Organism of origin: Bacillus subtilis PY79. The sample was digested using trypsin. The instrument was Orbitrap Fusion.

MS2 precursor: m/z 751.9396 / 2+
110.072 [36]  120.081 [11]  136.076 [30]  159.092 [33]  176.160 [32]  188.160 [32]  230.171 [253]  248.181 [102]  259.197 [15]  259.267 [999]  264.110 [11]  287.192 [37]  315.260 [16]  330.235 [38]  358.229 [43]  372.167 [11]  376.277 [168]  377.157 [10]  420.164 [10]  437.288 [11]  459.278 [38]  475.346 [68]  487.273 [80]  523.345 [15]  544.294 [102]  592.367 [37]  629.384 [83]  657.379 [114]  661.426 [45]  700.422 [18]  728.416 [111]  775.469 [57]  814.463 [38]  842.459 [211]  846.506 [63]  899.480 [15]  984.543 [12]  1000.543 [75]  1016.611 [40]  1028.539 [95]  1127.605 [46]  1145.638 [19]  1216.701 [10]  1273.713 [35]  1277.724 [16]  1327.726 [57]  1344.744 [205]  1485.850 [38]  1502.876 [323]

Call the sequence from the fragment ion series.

The precursor has m/z 751.9396 and charge 2+, which gives a neutral mass of 1501.865 Da.

y ions in order from the C-terminus, measured from water plus a proton (19.018):
y1 376.277: +357.259 = K(+229.16)
y2 475.346: +99.069 = V
y3 661.426: +186.080 = W
y4 775.469: +114.043 = N
y5 846.506: +71.037 = A
y7 1016.611: +170.105 = possibly A + V, or G + L/I (order not shown)
y9 1216.701: +200.090 = possibly A + E (order not shown)
Delta mass, final y ion to intact peptide (MH+): 286.17 = G with the terminal +229.16

For the b series, read from the N-terminus and start from a proton (1.007):
b1 287.192: +286.185 = G with the terminal +229.16
b2 358.229: +71.037 = A
b3 487.273: +129.044 = E
b4 544.294: +57.021 = G
b5 657.379: +113.085 = L/I
b6 728.416: +71.037 = A
b7 842.459: +114.043 = N
b8 1028.539: +186.080 = W
b9 1127.605: +99.066 = V
(MH+ - H2O) less the final b ion: 357.26 = K(+229.16)

For the matched peptide, [TMT6plex]-GAEGLANWVK[TMT6plex], the calculated mass is 1501.866 Da. The mass differences alone cannot distinguish L from I.

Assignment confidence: high, 99%
Ions assigned: 159.092 [Imm-W], 230.171 [tag ion], 259.197 [a1], 287.192 [b1], 330.235 [a2], 358.229 [b2], 372.167 [internal ANW], 376.277 [y1], 459.278 [a3], 475.346 [y2], 487.273 [b3], 544.294 [b4], 629.384 [a5], 657.379 [b5], 661.426 [y3], 700.422 [a6], 728.416 [b6], 775.469 [y4], 814.463 [a7], 842.459 [b7], 846.506 [y5], 1000.543 [a8], 1016.611 [y7], 1028.539 [b8], 1127.605 [b9], 1216.701 [y9], 1502.876 [precursor]